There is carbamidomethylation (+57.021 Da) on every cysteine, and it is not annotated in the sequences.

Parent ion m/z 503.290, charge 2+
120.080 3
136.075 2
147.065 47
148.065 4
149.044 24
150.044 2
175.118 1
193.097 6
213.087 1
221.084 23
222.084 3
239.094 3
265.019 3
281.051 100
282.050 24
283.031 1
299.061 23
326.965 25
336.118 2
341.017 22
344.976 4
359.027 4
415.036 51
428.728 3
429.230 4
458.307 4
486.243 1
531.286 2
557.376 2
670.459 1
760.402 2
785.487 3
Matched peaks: a2 at 193.097, y4 at 458.307, y7 at 785.487, y5 at 557.376, imm. Y at 136.075, b3 at 336.118, y6 at 670.459, y1 at 175.118
First choice: GYDLVLVAR 90%
Modifications: none | Formula: C46H76N12O13 | Theoretical neutral mass: 1004.5655 Da | Share of listed intensity explained: 5% | Bond coverage: 5 of 8 | Measured neutral mass: 1004.565 Da

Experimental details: Recorded for this sample: material: biological traces on historical clothing; extract: SDS-PAGE single band, trypsin digest. Proteolysis was carried out with trypsin. The instrument used was Orbitrap Astral.